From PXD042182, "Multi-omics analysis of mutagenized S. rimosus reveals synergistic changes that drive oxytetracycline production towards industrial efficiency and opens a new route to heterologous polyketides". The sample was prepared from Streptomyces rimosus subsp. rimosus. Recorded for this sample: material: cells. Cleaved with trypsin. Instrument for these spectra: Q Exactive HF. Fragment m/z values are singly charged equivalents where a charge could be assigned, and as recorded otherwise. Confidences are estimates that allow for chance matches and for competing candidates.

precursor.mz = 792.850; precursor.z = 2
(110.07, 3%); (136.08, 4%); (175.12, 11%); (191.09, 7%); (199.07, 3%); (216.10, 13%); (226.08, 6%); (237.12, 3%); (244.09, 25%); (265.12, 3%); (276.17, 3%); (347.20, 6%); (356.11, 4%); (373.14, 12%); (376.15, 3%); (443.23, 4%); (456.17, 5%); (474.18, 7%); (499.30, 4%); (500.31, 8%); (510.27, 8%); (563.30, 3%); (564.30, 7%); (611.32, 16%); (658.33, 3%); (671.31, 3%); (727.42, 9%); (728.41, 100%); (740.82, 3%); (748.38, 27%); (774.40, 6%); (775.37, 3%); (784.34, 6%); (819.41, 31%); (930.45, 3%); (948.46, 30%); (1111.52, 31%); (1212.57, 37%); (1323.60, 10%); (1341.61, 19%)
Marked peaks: 175.12: y1 +R, 276.17: y2 +T, 347.20: y3 +A, 510.27: y4 +Y, 611.32: y5 +T, 748.38: y6 +H, 819.41: y7 +A, 948.46: y8 +E, 1111.52: y9 +Y, 1212.57: y10 +T, 1341.61: y11 +E, 671.31: y11^2+, 244.09: b2 +NE, 373.14: b3 +E, 474.18: b4 +T, 930.45: y8-18, 1323.60: y11-18, 226.08: b2-18, 356.11: b3-17, 456.17: b4-18, 216.10: a2, 784.34: p-17^2+, 237.12: internal-TY-28, 265.12: internal-TY, 110.07: imm(H), 136.08: imm(Y)
Plausible peptides: {"NEETYEAHTYATR": "99%"}
PTMs: none; Elemental formula: C67H97N19O26; Calculated monoisotopic mass: 1583.6852 Da; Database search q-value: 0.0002; Protein: Uracil phosphoribosyltransferase (upp, A0ABY3Z1E2); Residues: 154-166; Observed mass: 1583.685 Da; Residues whose order the peaks leave open: N1-E2